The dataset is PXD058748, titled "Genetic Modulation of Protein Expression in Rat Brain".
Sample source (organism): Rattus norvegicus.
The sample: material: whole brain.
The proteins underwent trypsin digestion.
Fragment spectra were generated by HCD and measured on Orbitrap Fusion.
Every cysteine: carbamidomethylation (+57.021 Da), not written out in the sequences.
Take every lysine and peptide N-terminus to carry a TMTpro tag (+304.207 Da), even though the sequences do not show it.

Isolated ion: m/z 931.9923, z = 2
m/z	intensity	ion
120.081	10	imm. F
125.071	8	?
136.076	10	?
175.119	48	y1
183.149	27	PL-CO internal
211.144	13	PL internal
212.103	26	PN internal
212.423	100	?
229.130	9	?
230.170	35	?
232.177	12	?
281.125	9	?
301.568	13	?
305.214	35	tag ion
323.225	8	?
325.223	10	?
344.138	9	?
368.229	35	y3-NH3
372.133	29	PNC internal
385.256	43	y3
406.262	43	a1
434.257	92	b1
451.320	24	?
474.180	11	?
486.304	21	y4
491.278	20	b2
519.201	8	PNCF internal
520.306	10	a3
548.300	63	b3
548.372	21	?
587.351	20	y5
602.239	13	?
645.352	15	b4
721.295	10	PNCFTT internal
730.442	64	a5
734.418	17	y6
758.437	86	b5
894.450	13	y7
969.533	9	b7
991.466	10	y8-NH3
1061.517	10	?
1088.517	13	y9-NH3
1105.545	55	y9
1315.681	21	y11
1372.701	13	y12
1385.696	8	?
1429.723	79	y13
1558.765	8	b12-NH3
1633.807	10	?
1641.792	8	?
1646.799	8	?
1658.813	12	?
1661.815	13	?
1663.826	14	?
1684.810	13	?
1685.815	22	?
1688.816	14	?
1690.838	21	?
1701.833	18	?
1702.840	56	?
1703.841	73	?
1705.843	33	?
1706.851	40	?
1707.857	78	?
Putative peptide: EGGPLPNCFTTPLR (high)
Modified residues: only the fixed ones
Monoisotopic mass: 1861.9681 Da
Precursor error: +1.0 ppm
Share of listed intensity explained: 56%
Bonds covered: 11 of 13
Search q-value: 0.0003
Neutral mass: 1861.970 Da